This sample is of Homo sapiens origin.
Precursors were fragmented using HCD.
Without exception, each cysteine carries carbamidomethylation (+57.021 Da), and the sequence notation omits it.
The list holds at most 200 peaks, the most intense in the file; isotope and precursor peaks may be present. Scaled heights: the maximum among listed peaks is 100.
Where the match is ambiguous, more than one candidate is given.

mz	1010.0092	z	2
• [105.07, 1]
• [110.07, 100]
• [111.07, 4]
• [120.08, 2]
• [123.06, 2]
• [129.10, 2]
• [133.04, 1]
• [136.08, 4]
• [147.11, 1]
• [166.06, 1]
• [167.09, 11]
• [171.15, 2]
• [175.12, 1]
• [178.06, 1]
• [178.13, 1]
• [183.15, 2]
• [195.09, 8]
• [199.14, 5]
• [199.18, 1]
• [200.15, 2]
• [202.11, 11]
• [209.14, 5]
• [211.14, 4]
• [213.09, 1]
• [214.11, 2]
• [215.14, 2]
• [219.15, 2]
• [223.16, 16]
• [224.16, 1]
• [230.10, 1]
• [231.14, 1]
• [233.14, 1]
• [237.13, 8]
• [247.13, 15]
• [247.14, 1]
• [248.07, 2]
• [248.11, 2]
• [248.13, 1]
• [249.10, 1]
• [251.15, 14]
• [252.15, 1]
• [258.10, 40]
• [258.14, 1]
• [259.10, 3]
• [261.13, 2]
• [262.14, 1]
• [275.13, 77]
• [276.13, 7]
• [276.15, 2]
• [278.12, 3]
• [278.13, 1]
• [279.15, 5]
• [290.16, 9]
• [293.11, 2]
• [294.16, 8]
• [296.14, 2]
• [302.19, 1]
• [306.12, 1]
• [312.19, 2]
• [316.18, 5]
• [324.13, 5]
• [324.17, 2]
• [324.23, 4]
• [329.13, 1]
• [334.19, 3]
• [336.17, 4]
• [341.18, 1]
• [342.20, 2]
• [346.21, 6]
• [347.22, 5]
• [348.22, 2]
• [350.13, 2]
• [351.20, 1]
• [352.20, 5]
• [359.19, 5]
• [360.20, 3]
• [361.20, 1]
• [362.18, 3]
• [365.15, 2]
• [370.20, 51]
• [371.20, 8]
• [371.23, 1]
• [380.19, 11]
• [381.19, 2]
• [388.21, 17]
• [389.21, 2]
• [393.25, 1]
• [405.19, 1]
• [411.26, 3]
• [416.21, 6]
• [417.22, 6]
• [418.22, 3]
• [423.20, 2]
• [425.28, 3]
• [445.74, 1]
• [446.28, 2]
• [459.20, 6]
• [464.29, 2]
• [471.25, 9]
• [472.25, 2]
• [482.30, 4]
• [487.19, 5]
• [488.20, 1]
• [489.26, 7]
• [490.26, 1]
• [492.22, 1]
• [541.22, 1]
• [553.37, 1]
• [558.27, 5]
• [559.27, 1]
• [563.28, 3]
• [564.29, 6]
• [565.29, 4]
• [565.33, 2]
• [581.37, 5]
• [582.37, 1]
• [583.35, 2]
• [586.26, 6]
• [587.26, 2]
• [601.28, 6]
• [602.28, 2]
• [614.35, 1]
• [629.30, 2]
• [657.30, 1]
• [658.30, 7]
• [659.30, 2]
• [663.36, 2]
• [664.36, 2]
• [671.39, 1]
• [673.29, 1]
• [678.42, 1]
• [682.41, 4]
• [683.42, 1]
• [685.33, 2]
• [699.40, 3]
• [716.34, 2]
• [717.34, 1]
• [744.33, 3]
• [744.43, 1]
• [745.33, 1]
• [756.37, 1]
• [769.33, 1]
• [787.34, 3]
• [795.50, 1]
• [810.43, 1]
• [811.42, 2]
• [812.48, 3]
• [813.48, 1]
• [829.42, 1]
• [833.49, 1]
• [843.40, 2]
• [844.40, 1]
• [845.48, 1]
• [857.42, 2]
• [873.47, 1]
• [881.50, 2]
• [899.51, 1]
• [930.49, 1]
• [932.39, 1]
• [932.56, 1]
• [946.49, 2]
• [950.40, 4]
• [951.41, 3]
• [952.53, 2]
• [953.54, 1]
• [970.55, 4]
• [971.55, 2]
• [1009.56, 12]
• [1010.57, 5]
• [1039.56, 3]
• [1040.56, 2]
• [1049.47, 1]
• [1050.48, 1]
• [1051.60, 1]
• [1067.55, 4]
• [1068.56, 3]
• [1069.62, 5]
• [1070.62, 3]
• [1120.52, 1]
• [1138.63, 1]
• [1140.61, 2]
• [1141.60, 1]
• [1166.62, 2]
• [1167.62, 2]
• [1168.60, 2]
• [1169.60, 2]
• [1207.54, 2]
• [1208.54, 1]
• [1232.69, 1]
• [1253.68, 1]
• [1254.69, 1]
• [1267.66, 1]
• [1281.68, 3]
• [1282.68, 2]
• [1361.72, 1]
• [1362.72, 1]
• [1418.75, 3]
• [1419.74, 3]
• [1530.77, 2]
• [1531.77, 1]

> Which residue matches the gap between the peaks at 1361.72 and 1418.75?
A difference of 57.03 is observed; it matches glycine (G), residue mass 57.02.

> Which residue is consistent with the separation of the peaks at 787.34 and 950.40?
They sit 163.06 apart, and that matches tyrosine (Y) (residue mass 163.06).

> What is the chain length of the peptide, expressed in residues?
Its length is 18 residues.

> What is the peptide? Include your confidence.
HHITPLLSAVYEGHVSCV [secure]

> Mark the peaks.
* 110.07 = immonium H
* 111.07 = immonium H isotope
* 133.04 = immonium C(cam)
* 136.08 = immonium Y
* 167.09 = int GH-CO
* 183.15 = int PL-CO
* 195.09 = int GH
* 209.14 = int HV-CO
* 211.14 = int PL
* 215.14 = int IT
* 223.16 = int HI-CO
* 224.16 = int HI-CO isotope
* 237.13 = int HV
* 247.13 = a2
* 248.07 = int SC
* 251.15 = int HI
* 252.15 = int HI isotope
* 258.14 = int SAV
* 275.13 = b2
* 276.13 = b2 isotope
* 278.12 = y2
* 293.11 = int YE
* 294.16 = int GHV
* 306.12 = int EGH-H2O
* 312.19 = int ITP
* 324.13 = int EGH
* 324.17 = int HVS
* 324.23 = int PLL
* 334.19 = int HIT-H2O
* 350.13 = int YEG
* 352.20 = int HIT
* 365.15 = y3
* 370.20 = b3-H2O
* 371.20 = b3-H2O isotope
* 371.23 = int LSAV
* 381.19 = int GHVS
* 388.21 = b3
* 389.21 = b3 isotope
* 411.26 = int PLLS
* 423.20 = int EGHV
* 425.28 = int ITPL
* 471.25 = b4-H2O
* 472.25 = b4-H2O isotope
* 482.30 = int PLLSA
* 487.19 = int YEGH
* 488.20 = int YEGH isotope
* 489.26 = b4
* 490.26 = b4 isotope
* 581.37 = int PLLSAV
* 582.37 = int PLLSAV isotope
* 601.28 = y5
* 602.28 = y5 isotope
* 658.30 = y6
* 659.30 = y6 isotope
* 671.39 = a6
* 699.40 = b6
* 769.33 = y7-H2O
* 787.34 = y7
* 812.48 = b7
* 813.48 = b7 isotope
* 881.50 = b8-H2O
* 899.51 = b8
* 932.39 = y8-H2O
* 950.40 = y8
* 951.41 = y8 isotope
* 952.53 = b9-H2O
* 953.54 = b9-H2O isotope
* 970.55 = b9
* 971.55 = b9 isotope
* 1049.47 = y9
* 1050.48 = y9 isotope
* 1051.60 = b10-H2O
* 1069.62 = b10
* 1070.62 = b10 isotope
* 1120.52 = y10
* 1207.54 = y11
* 1208.54 = y11 isotope
* 1361.72 = b12
* 1362.72 = b12 isotope
* 1418.75 = b13
* 1419.74 = b13 isotope
* 1530.77 = y14
* 1531.77 = y14 isotope

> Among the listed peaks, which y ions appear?
y2, y3, y5, y6, y7, y8, y9, y10, y11 and y14.

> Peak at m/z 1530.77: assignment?
The peak at m/z 1530.77 is the ion y14, which here means the last 14 residues (PLLSAVYEGHVSCV), charge 1+.

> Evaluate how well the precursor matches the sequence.
theoretical_mz=1010.0095; error=-0.3 ppm.